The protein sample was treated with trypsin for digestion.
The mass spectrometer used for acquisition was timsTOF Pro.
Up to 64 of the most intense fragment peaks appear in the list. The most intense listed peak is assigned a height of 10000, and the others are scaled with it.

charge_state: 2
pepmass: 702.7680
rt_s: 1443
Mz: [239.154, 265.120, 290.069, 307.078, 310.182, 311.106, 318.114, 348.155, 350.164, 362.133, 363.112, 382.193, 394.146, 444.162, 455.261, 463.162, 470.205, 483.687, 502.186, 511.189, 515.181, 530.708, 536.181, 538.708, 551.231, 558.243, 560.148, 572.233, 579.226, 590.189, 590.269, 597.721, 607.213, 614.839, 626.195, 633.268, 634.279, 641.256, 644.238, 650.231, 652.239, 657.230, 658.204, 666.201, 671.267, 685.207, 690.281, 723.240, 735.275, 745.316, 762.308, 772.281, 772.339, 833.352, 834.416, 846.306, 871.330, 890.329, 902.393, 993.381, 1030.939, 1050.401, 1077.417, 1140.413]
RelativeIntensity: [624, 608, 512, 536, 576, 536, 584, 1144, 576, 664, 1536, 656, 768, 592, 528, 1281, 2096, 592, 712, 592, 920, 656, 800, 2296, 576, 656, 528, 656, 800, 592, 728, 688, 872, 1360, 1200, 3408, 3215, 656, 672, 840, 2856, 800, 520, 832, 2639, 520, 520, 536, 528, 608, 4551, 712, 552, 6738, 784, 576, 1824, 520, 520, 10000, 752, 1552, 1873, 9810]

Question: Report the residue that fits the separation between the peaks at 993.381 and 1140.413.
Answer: Spacing 147.032 -> methionine (M) with oxidation, residue mass 147.035.

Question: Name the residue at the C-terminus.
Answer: Lysine, symbol K.

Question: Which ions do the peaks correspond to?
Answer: y_2 +YK 310.182, y_3 +C[Carbamidomethyl] 470.205, y_4 +Y 633.268, y_5 +E 762.308, y_6 +A 833.352, y_7 +C[Carbamidomethyl] 993.381, y_8 +M[Oxidation] 1140.413, y_9(2+) +Y 652.239, b_2 +TY 265.120, b_3-CH4SO 348.155, b_3-H2O 394.146, b_7-CH4SO 871.330, internal YM[Oxidation] 311.106

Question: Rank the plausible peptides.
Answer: TYM[Oxidation]C[Carbamidomethyl]AEYC[Carbamidomethyl]YK - 99%